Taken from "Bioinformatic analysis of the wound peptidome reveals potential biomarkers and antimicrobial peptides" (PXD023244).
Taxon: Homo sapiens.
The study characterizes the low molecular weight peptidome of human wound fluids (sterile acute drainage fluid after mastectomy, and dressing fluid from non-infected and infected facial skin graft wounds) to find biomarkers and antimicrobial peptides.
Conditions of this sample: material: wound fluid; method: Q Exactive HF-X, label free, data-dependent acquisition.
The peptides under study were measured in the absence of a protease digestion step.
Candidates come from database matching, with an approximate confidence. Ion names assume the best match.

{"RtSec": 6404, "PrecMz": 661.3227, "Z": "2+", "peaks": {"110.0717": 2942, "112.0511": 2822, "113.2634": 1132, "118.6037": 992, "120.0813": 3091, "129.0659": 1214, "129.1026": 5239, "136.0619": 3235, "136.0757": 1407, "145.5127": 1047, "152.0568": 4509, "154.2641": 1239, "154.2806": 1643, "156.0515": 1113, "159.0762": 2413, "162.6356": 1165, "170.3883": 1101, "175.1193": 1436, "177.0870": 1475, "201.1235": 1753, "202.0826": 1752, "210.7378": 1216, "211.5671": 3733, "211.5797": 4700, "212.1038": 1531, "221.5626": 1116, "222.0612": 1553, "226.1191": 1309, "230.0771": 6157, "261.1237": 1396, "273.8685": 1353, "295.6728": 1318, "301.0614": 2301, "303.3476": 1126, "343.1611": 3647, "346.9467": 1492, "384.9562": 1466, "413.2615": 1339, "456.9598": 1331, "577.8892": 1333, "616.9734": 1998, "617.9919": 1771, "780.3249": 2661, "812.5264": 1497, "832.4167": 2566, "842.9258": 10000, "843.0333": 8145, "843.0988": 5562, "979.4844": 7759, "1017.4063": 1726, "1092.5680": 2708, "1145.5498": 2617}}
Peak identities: y2 (177.0870); y8 (832.4167); y9 (979.4844); y10 (1092.5680); b2 (230.0771); b3 (343.1611); b10 (1145.5498); y2-H2O (159.0762); a2 (202.0826); imm F (120.0813)
Best candidate: NDIFERIAGEAS
Estimated probability: 0.90
Precursor mass error: -0.1 ppm
Backbone bonds with an ion: 4 of 11
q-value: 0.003
Measured neutral mass: 1320.631 Da
Stretches of unproven order: N1-D2, E5-E10, A11-S12